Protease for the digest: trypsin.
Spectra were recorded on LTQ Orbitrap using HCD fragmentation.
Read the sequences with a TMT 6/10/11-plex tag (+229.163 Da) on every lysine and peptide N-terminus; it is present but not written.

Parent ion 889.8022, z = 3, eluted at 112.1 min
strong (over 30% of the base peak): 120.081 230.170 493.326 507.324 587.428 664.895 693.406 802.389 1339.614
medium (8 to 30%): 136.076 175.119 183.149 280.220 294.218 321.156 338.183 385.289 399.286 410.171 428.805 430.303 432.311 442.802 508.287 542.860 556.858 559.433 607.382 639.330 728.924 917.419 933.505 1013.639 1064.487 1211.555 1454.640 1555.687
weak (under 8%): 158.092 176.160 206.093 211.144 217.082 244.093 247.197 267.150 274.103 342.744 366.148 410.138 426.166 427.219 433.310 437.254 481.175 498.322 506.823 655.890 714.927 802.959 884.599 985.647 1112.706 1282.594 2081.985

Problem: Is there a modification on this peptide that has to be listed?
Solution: The answer is no.

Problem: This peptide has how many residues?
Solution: 19 residues.

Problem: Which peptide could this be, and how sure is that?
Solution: KPISEVTDGAFFDYMAVYR (prob. 0.99)

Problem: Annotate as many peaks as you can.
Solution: 175.119 y1 | 338.183 y2 | 437.254 y3 | 508.287 y4 | 639.330 y5 | 802.389 y6 | 917.419 y7 | 1064.487 y8 | 1211.555 y9 | 1282.594 y10 | 1339.614 y11 | 1454.640 y12 | 1555.687 y13 | 587.428 b1 | 294.218 b1(2+) | 342.744 b2(2+) | 399.286 b3(2+) | 884.599 b4 | 442.802 b4(2+) | 1013.639 b5 | 507.324 b5(2+) | 1112.706 b6 | 556.858 b6(2+) | 607.382 b7(2+) | 664.895 b8(2+) | 693.406 b9(2+) | 728.924 b10(2+) | 933.505 b13(2+) | 158.092 y1-NH3 | 321.156 y2-NH3 | 498.322 b5-H2O(2+) | 655.890 b8-H2O(2+) | 559.433 a1 | 985.647 a5 | 183.149 int PI-CO | 211.144 int PI | 217.082 int SE | 244.093 int DGA | 274.103 int TDG | 366.148 int YMA | 410.138 int DYM | 410.171 int FFD | 426.166 int FDY | 427.219 int PISE | 481.175 int DYMA | 120.081 imm F | 136.076 imm Y | 230.170 cleaved tag

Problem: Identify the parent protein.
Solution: F-box only protein 4 (FBXO4, Q9UKT5), residues 126 to 144.

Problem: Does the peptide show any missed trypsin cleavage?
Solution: Missed cleavages: none.

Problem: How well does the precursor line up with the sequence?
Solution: Theory gives m/z 889.8013; the error is then +1.0 ppm.

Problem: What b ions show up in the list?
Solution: b1, b2, b3, b4, b5, b6, b7, b8, b9, b10 and b13.